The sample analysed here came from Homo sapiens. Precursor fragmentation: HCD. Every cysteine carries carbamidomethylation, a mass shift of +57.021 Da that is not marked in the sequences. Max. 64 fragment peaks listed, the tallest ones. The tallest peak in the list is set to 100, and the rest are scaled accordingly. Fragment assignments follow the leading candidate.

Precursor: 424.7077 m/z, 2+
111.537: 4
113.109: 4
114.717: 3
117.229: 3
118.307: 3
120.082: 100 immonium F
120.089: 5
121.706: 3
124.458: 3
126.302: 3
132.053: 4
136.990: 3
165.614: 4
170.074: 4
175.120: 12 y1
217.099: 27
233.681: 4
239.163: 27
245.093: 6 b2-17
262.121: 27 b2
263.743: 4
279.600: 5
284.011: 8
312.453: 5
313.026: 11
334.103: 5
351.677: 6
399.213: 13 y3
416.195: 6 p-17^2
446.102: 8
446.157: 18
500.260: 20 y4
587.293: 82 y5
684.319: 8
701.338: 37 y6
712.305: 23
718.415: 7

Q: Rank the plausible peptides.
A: FNSTSHR
Confidence in the match: 0.99
Competing matches: nothing close